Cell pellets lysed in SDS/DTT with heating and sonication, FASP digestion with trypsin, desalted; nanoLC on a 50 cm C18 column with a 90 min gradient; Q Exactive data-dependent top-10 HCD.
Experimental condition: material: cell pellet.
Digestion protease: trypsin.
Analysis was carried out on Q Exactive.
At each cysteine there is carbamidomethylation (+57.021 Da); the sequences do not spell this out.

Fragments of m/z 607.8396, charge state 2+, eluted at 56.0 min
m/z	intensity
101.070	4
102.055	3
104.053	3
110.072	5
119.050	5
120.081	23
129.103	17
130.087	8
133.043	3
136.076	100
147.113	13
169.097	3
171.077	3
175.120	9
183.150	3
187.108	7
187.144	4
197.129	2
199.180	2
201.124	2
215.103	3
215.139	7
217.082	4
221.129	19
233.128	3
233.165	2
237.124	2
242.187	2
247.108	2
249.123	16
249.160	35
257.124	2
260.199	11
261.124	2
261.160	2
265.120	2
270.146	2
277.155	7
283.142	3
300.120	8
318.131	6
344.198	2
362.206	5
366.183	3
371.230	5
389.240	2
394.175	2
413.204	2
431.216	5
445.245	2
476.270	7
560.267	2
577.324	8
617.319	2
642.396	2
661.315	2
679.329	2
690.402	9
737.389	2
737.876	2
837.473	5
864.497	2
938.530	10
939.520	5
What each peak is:
147.113	y1 +K
260.199	y2 +I
389.240	y3 +E
476.270	y4 +S
577.324	y5 +T
690.402	y6 +L
837.473	y7 +F
938.530	y8 +T
277.155	b2 +IY
129.103	y1-H2O
130.087	y1-NH3
242.187	y2-H2O
371.230	y3-H2O
249.160	a2
187.144	int(LT-CO)
197.129	int(LT-H2O)
215.139	int(LT)
217.082	int(SE)
221.129	int(TF-CO)
233.165	int(FL-CO)
237.124	int(YT-CO)
247.108	int(YT-H2O)
249.123	int(TF)
261.160	int(FL)
265.120	int(YT)
300.120	int(TSE-H2O)
318.131	int(TSE)
344.198	int(TFL-H2O)
362.206	int(TFL)
431.216	int(LTSE)
102.055	immonium E
120.081	immonium F
136.076	immonium Y
Top candidate: IYTFLTSEIK 0.99
Monoisotopic mass: 1213.6594 Da
Explained intensity: 79%
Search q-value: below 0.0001
Observed mass: 1213.665 Da